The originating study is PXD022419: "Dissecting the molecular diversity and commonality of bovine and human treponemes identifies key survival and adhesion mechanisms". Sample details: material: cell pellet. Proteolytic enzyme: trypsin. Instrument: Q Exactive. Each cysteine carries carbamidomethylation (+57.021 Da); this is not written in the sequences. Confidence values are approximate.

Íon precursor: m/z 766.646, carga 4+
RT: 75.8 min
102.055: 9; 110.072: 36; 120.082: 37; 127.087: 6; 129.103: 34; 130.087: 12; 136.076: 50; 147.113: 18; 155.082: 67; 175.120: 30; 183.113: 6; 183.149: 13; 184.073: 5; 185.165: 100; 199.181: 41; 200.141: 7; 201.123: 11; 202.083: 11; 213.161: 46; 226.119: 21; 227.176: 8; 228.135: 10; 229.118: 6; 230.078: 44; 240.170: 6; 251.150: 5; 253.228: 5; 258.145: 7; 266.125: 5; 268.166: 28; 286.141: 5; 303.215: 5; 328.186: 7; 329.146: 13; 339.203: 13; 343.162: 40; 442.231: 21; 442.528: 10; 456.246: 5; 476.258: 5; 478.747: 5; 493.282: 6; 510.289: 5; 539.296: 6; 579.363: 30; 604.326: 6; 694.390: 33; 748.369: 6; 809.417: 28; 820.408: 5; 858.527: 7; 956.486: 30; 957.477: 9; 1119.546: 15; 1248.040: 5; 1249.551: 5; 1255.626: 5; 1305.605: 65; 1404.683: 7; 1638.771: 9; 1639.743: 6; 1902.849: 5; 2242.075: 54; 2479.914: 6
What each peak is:
immonium E 102.055
immonium H 110.072
immonium F 120.082
internal PG-CO 127.087
immonium Y 136.076
internal PG 155.082
y(1) 175.120
a(2) 185.165
internal DL-CO 201.123
internal ND-CO 202.083
b(2) 213.161
internal PQ 226.119
internal DL 229.118
internal ND 230.078
internal LH 251.150
internal HQ 266.125
internal LPG 268.166
internal VGE 286.141
y(2) 303.215
internal VND 329.146
internal LPQ 339.203
internal NDL 343.162
b(4) 442.231
y(7)^2 478.747
internal PGLPQ 493.282
y(4) 579.363
internal PQLHQ 604.326
y(5) 694.390
y(6) 809.417
y(7) 956.486
y(8) 1119.546
y(10) 1305.605
y(11) 1404.683
y(13) 1638.771
Best match: LVNDLPGLPQLHQSFVGEYFDDLYKR - 0.99
Backbone bonds with an ion: 12 of 25